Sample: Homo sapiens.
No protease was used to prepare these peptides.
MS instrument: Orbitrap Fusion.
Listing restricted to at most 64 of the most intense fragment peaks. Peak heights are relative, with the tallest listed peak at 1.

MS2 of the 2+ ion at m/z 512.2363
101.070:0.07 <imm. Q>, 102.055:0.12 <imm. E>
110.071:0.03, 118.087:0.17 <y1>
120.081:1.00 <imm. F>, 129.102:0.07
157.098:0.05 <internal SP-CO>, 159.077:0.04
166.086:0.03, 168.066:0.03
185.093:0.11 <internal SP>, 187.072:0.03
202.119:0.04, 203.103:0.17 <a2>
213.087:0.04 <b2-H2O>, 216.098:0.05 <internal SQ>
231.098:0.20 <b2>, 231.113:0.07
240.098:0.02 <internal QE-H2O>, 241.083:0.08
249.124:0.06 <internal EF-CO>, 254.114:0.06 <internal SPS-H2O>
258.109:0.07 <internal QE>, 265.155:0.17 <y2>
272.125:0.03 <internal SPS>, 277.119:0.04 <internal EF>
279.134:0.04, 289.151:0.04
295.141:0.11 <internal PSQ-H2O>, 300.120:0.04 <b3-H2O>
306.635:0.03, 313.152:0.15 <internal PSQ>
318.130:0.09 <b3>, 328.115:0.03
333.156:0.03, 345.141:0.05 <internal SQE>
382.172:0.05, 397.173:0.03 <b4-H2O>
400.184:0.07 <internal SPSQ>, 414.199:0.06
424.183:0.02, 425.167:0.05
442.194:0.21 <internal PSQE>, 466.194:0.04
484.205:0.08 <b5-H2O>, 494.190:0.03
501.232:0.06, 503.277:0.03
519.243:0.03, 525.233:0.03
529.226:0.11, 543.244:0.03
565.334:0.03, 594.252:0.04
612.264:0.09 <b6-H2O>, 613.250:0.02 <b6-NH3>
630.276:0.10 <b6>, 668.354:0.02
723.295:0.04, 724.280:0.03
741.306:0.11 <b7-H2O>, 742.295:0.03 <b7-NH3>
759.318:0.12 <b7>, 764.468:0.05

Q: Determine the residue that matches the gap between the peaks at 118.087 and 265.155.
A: The gap amounts to 147.068; the matching residue is phenylalanine (F) at residue mass 147.068.

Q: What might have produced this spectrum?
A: TESPSQEFV (confident, 99%)

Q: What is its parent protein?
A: Microtubule-associated protein 1B (MAP1B, P46821), residues 1152 to 1160.